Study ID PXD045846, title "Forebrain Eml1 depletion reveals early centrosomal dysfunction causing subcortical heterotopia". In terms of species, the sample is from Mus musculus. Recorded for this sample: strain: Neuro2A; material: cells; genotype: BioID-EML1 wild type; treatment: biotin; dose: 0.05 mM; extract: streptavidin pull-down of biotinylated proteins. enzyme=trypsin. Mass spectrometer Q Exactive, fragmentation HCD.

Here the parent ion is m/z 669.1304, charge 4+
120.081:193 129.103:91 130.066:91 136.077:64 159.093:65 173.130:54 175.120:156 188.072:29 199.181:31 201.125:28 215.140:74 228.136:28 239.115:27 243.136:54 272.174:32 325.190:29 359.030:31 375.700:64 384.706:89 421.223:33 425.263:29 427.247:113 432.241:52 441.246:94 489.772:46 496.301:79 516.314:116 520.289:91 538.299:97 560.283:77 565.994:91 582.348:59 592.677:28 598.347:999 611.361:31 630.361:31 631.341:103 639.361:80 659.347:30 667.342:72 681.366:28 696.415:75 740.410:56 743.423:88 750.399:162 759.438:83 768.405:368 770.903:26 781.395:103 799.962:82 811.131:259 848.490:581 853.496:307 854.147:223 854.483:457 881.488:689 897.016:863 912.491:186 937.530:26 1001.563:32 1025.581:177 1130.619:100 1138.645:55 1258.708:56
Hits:
1. IEGRPGASLPPLNLKELEKDLIDR (99%)
Mods: none; Formula: C118H201N33O37; Monoisotopic mass: 2672.4861 Da; Precursor error: +2.4 ppm; Cleavages seen: 15 of 23; Stretches of unproven order: G3-A7, N13-L14, L17-E18, L21-D23
Explained peaks:
175.120: y1
516.314: y4
631.341: y5
759.438: y6
1001.563: y8
1130.619: y9
1258.708: y10
743.423: y12++
799.962: y13++
848.490: y14++
565.994: y14+++
897.016: y15++
598.347: y15+++
811.131: y22+++
854.147: y23+++
243.136: b2
681.366: b7
768.405: b8
384.706: b8++
881.488: b9
441.246: b9++
489.772: b10++
538.299: b11++
750.399: b8-H2O
375.700: b8-H2O++
432.241: b9-H2O++
215.140: a2
740.410: a8
853.496: a9
173.130: int. SL-CO
201.125: int. SL
228.136: int. LN
325.190: int. PLN
854.483: y23+++ M+1